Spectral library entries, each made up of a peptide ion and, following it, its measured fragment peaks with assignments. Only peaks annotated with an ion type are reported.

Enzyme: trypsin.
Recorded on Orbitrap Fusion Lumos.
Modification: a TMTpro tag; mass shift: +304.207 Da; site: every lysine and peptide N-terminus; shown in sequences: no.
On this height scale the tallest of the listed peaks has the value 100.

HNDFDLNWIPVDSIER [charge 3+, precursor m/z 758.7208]
159.091 11 imm. W
175.118 7 y(1)+
229.118 3 DL internal
230.076 2 ND internal
278.661 4 b(2)++
312.154 5 PVD internal
336.174 22 b(3)++
399.187 5 PVDS internal
408.215 5 y(7)++
409.708 6 b(4)++
442.271 10 b(1)+
458.216 5 b(5)-H2O++
458.710 7 b(5)-NH3++
467.221 91 b(5)++
504.275 19 y(4)+
523.763 14 b(6)++
556.314 4 b(2)+
572.274 5 b(7)-NH3++
580.783 32 b(7)++
619.301 9 y(5)+
671.340 10 b(3)+
673.823 7 b(8)++
718.371 5 y(6)+
721.848 2 b(9)-NH3++
797.410 3 y(7)-H2O+
798.399 5 y(7)-NH3+
815.422 100 y(7)+
818.409 5 b(4)+
928.507 12 y(8)+
933.435 12 b(5)+
1046.522 4 b(6)+
1047.527 4 b(6)+ 13C
1114.585 4 y(9)+
1115.583 5 y(9)+ 13C
1160.564 13 b(7)+
1228.628 3 y(10)+
How sure: high

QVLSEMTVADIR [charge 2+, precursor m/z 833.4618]
175.119 9 y(1)+
271.176 4 y(2)-NH3+
288.202 100 y(2)+
305.215 5 cleaved tag
405.277 4 a(1)+
433.272 27 b(1)+
504.345 3 a(2)+
532.340 16 b(2)+
645.425 10 b(3)+
732.457 5 b(4)+
805.416 6 y(7)+
824.953 6 parent-NH3++
861.495 8 b(5)+
992.535 5 b(6)+
1021.498 8 y(9)+
1022.505 9 y(9)+ 13C
1134.588 4 y(10)+
1174.643 4 b(8)-H2O+
1378.717 7 b(10)+
How sure: high

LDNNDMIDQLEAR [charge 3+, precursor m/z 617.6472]
175.119 31 y(1)+
230.076 6 DN internal
244.092 10 DQ internal
246.155 20 y(2)+
305.214 19 cleaved tag
344.120 6 DNN internal
357.177 6 IDQ internal
375.199 19 y(3)+
390.303 8 a(1)+
418.297 51 b(1)+
488.282 18 y(4)+
533.323 32 b(2)+
598.328 7 y(5)-H2O+
599.310 12 y(5)-NH3+
647.365 42 b(3)+
714.345 6 y(6)-NH3+
731.366 100 y(6)+
744.381 7 b(4)-NH3+
761.410 9 b(4)+
827.423 5 y(7)-NH3+
844.448 59 y(7)+
859.410 19 b(5)-NH3+
876.434 83 b(5)+
975.490 20 y(8)+
990.456 8 b(6)-NH3+
1007.477 19 b(6)+
1090.515 7 y(9)+
How sure: high